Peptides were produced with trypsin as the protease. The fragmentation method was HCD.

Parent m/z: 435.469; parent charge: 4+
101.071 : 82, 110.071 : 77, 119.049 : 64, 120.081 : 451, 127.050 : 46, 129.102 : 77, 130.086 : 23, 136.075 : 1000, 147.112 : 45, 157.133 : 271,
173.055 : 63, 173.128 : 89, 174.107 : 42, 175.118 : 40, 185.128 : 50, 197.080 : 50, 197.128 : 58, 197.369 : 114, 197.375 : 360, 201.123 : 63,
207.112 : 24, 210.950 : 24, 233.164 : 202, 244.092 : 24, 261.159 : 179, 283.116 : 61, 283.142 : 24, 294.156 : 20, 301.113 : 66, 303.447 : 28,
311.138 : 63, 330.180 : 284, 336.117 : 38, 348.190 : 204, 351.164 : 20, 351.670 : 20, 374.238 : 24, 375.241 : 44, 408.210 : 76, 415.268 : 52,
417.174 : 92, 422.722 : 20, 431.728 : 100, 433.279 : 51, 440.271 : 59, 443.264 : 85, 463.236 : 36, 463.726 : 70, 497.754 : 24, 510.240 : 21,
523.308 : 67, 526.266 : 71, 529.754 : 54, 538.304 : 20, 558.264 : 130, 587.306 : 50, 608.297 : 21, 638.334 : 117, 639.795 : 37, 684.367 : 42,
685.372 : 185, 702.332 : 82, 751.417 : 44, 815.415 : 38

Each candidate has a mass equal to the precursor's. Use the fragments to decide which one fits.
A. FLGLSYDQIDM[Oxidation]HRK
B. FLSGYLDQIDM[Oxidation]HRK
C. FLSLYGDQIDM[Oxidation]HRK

C, i.e. FLSLYGDQIDM[Oxidation]HRK. b and y ions that find a matching peak: 10 for A, 11 for B and 13 for C.

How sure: very strong
Annotation: Y immonium (136.075); F immonium (120.081); b3-H2O (330.180); b3 (348.190); a2 (233.164); b2 (261.159); y9^2+ (558.264); y5-CH4SO (638.334); int LS-CO (173.128); b4-H2O (443.264); Q immonium (101.071); y5 (702.332); y1-H2O (129.102); H immonium (110.071); y6^2+ (408.210); y9-CH4SO^2+ (526.266); y7-NH3^2+ (463.726); y4-CH4SO (523.308); int GDQ (301.113); int GD (173.055); int LS (201.123); y3 (440.271); y8^2+ (529.754); y4 (587.306); y1 (147.112); y6-CH4SO (751.417); int YGD (336.117); y6 (815.415); y10^2+ (639.795); y7-H2O^2+ (463.236); y8-CH4SO^2+ (497.754); int DQ (244.092); y1-NH3 (130.086); y5^2+ (351.670); y4^2+ (294.156)